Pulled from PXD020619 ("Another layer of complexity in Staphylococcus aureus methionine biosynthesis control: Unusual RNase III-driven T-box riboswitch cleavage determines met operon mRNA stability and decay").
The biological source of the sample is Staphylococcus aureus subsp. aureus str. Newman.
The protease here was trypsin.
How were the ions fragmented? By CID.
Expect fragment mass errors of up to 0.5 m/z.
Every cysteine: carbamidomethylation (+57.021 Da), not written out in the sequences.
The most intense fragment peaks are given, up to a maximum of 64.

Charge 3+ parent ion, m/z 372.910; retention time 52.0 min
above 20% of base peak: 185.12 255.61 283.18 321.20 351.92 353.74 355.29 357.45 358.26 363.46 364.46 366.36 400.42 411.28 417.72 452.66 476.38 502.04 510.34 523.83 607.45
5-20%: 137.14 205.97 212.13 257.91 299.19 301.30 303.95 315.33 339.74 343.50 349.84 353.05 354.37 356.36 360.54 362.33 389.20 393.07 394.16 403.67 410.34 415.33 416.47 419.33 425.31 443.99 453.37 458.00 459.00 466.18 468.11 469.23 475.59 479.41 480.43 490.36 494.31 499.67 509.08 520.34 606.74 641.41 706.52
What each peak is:
ion	m/z
y1-H2O	137.14
y2	212.13
y5++	255.61
y3	283.18
y6++	321.20
b6++	353.74
y4	411.28
b7++	417.72
b8++	453.37
b4	476.38
y5	510.34
b5	607.45
y6	641.41
b6	706.52
Proposed sequence: K(+8)ILLMVQAGK(+8) (99%)
Chemical formula: C38[13C]12H93N9[15N]4O12S
Calculated monoisotopic mass: 1115.7071 Da
Matched intensity: 42%
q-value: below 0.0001
Organism: Staphylococcus aureus
Order not shown by the fragments: K1-L4, G9-K10